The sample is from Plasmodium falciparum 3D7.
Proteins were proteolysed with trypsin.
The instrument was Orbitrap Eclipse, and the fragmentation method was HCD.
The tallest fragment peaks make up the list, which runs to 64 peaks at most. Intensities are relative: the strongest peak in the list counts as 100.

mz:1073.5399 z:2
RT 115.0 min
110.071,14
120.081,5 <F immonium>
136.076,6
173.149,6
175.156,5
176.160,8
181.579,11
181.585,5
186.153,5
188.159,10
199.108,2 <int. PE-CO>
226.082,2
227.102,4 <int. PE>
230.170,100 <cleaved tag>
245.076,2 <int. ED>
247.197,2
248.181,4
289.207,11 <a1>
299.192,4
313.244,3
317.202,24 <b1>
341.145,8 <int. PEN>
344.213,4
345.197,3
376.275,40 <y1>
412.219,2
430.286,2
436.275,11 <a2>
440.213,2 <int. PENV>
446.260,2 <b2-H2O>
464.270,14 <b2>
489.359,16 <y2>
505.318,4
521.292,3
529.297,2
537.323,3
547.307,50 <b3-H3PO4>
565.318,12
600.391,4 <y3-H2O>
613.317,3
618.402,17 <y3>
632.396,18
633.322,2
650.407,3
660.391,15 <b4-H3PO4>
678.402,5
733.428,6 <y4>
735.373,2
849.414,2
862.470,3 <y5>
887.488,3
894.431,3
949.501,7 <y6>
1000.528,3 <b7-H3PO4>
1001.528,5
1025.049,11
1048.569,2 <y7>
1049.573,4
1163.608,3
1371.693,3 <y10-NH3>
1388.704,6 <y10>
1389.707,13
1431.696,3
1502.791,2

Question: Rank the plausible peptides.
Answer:
1) [TMT6plex]-SFT[Phospho]LPENVSEDEIK[TMT6plex] [0.99]

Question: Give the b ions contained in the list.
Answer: b1 and b2.

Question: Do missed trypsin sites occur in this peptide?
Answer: Count: 0.

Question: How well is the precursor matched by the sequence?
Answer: From the calculated m/z, 1073.5397, an error of +0.2 ppm follows.